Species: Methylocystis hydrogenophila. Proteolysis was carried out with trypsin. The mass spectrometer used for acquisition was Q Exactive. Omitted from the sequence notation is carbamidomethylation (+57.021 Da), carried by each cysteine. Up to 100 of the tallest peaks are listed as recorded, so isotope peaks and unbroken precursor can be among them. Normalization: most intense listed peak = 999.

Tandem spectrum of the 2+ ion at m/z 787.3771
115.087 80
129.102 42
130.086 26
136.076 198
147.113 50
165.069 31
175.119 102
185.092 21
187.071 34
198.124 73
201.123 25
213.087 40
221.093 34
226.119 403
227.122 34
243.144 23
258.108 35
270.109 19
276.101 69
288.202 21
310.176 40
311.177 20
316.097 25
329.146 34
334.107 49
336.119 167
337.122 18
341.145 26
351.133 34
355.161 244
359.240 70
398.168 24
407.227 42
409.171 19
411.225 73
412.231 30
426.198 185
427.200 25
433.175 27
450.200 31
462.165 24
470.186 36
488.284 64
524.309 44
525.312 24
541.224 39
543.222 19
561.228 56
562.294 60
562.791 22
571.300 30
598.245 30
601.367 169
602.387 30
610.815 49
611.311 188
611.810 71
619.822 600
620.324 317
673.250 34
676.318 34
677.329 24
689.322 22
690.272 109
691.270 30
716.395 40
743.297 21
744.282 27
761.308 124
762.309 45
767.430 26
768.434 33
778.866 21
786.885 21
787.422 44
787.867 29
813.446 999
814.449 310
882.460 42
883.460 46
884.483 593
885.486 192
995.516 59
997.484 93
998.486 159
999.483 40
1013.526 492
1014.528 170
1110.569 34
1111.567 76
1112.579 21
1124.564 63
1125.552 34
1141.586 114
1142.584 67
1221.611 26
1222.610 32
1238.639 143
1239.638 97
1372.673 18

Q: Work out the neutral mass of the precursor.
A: First m/z − 1.00728, then × 2: 1572.740 Da.

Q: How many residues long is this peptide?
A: It contains 14 residues.

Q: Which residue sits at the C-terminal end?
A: Arginine, i.e. R.

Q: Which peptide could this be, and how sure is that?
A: YGDPQEAPDIEAIR
Confidence: 99%

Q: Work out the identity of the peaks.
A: {"136.08": "Y immonium", "175.12": "y1", "185.09": "internal DP-CO", "198.12": "internal PQ-CO", "213.09": "internal DP", "221.09": "b2", "226.12": "internal PQ", "227.12": "internal PQ isotope", "258.11": "internal QE", "270.11": "internal GDP", "288.20": "y2", "329.15": "internal QEA", "336.12": "b3", "337.12": "b3 isotope", "341.15": "internal DPQ", "355.16": "internal PQE", "359.24": "y3", "398.17": "internal GDPQ", "407.23": "y7++", "426.20": "internal PQEA", "427.20": "internal PQEA isotope", "433.18": "b4", "470.19": "internal DPQE", "488.28": "y4", "543.22": "b5-H2O", "561.23": "b5", "562.29": "y10-H2O++", "562.79": "y10-H2O++ isotope", "571.30": "y10++", "601.37": "y5", "610.82": "y11-H2O++", "611.31": "y11-NH3++", "611.81": "y11-NH3++ isotope", "619.82": "y11++", "620.32": "y11++ isotope", "673.25": "b6-NH3", "690.27": "b6", "691.27": "b6 isotope", "716.40": "y6", "743.30": "b7-H2O", "744.28": "b7-NH3", "761.31": "b7", "762.31": "b7 isotope", "778.87": "p-NH3++", "813.45": "y7", "814.45": "y7 isotope", "884.48": "y8", "885.49": "y8 isotope", "995.52": "y9-H2O", "1013.53": "y9", "1014.53": "y9 isotope", "1124.56": "y10-NH3", "1141.59": "y10", "1142.58": "y10 isotope", "1221.61": "y11-NH3", "1222.61": "y11-NH3 isotope", "1238.64": "y11", "1239.64": "y11 isotope"}